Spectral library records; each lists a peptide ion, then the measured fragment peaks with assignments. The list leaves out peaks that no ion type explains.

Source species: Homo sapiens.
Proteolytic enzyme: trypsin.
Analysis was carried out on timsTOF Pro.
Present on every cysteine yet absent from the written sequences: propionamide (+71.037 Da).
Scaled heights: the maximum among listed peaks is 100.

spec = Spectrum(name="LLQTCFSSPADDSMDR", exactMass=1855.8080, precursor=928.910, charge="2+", x=[355.235, 421.184, 438.273, 612.313, 623.250, 630.330, 738.271, 777.394, 864.427, 906.364, 933.436, 993.395, 1080.430, 1227.489, 1401.560, 1502.578, 1612.635, 1630.637], height=[15, 14, 12, 20, 24, 14, 13, 12, 10, 100, 14, 68, 59, 52, 18, 48, 38, 41], ann=["b3", "y3", "b4-H2O", "b5-H2O", "y5", "b5", "y6", "b6", "b7", "y8", "b8-H2O", "y9", "y10", "y11", "y12", "y13", "y14-H2O", "y14"])
Confidence: 0.99

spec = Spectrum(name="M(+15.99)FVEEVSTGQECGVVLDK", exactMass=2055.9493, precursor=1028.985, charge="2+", x=[331.141, 375.225, 394.179, 474.289, 505.210, 523.220, 588.265, 624.272, 652.266, 751.336, 804.416, 820.353, 921.413, 933.464, 1061.528, 1118.549, 1124.508, 1219.612, 1253.523, 1306.634, 1405.695, 2056.950], height=[4, 16, 18, 21, 5, 24, 5, 6, 51, 24, 5, 7, 7, 4, 3, 22, 4, 5, 9, 11, 11, 100], ann=["int. CGV", "y3", "b3", "y4", "b4-H2O", "b4", "b5-CH4SO", "a5", "b5", "b6", "y7", "b7-H2O", "b8-H2O", "y8", "y9", "y10", "b10", "y11", "b11", "y12", "y13", "p"])
Confidence: 0.99

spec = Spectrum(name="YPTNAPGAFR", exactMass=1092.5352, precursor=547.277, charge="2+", x=[305.160, 344.160, 362.170, 450.250, 457.226, 459.186, 530.282, 618.340, 715.355, 732.378, 815.416, 833.428, 913.457, 930.485], height=[5, 4, 7, 8, 4, 7, 6, 28, 4, 55, 5, 100, 7, 63], ann=["y2-NH3", "b3-H2O", "b3", "y4", "y9-NH3^2", "b4-NH3", "y5-NH3", "y6", "y7-NH3", "y7", "y8-H2O", "y8", "y9-NH3", "y9"])
Confidence: 0.99

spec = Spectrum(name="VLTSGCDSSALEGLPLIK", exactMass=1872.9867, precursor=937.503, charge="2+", x=[440.247, 470.332, 640.440, 747.334, 769.484, 822.418, 882.570, 928.492, 953.604, 1040.637, 1242.693, 1291.590, 1416.742, 1473.764, 1560.804, 1661.839, 1873.991], height=[7, 100, 39, 12, 40, 9, 20, 8, 15, 13, 19, 7, 10, 16, 14, 33, 81], ann=["b5-H2O", "y4", "y6", "b7", "y7", "y16-H2O^2", "y8", "p-H2O^2", "y9", "y10", "y12", "b13", "y13", "y14", "y15", "y16", "p"])
Confidence: 0.99